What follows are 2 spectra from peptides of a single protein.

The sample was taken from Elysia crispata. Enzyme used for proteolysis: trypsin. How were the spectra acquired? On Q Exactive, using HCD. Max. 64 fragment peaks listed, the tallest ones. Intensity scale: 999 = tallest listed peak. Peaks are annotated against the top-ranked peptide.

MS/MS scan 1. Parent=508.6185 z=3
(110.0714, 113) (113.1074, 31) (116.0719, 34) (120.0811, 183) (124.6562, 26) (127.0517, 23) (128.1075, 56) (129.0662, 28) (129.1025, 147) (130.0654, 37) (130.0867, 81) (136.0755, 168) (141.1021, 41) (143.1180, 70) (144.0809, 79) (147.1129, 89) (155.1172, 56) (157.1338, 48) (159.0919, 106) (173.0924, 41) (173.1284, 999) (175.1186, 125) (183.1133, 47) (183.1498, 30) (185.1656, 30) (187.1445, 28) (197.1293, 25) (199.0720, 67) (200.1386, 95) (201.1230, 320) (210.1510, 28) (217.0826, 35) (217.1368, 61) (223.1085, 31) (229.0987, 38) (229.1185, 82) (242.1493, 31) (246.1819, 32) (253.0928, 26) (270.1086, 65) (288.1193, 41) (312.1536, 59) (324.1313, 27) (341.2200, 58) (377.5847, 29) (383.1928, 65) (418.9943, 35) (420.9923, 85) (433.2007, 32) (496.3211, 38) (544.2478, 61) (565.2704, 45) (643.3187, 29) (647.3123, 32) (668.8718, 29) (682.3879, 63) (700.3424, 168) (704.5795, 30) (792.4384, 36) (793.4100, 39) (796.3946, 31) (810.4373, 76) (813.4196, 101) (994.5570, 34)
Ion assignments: y1 +K (147.1129) | y2 +V (246.1819) | y4 +HI (496.3211) | y6 +AD (682.3879) | y7 +Q (810.4373) | y9 +AI (994.5570) | b2 +SI (201.1230) | y1-H2O (129.1025) | y1-NH3 (130.0867) | y7-H2O (792.4384) | y7-NH3 (793.4100) | b2-H2O (183.1133) | a2 (173.1284) | internal TA (173.0924) | internal DT-H2O (199.0720) | internal DT (217.0826) | internal LD (229.1185) | internal IQ (242.1493) | internal DH (253.0928) | internal DTA-H2O (270.1086) | internal DTA (288.1193) | internal ADH (324.1313) | imm(H) (110.0714)
Suggested sequence: SILDTAIQADHIVK (prob. 0.99)

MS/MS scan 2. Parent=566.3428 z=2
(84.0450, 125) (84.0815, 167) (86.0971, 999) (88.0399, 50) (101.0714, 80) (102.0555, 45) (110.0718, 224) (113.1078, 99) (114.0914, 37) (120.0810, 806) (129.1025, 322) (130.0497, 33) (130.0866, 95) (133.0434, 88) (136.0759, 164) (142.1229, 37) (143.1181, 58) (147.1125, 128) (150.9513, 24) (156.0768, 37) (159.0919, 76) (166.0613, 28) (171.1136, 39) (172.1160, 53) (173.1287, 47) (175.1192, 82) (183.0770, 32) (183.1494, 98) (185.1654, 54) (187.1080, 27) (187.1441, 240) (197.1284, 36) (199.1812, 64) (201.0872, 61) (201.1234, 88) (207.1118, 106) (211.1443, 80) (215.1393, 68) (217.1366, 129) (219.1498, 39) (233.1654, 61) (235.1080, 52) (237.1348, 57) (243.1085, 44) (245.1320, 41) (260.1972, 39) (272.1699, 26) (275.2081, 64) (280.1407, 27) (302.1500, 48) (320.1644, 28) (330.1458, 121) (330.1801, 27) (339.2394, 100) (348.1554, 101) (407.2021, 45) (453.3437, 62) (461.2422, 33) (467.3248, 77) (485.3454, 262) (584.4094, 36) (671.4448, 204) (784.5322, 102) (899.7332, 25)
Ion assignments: y1 +K (147.1125) | y2 +K (275.2081) | y4 +PL (485.3454) | y5 +V (584.4094) | y6 +S (671.4448) | y7 +I (784.5322) | b2 +(ac)-AS (201.0872) | b3 +F (348.1554) | b4 +I (461.2422) | y1-H2O (129.1025) | y1-NH3 (130.0866) | b2-H2O (183.0770) | b3-H2O (330.1458) | a3 (320.1644) | internal IS-CO (173.1287) | internal PL-CO (183.1494) | internal SV (187.1080) | internal VP (197.1284) | internal IS (201.1234) | internal SF-CO (207.1118) | internal PL (211.1443) | internal SF (235.1080) | internal PLK (339.2394) | imm(K-NH3) (84.0815) | imm(L/I) (86.0971) | imm(F) (120.0810)
Suggested sequence: (ac)-ASFISVPLKK (prob. 0.99)

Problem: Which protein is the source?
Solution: BRO1 domain-containing protein (RRG08_045765, A0AAE1AZG1).

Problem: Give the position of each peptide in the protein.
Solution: ASFISVPLKK (2-11), SILDTAIQADHIVK (498-511).

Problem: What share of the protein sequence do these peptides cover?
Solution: Sequence coverage is 3% (24 of 931 residues).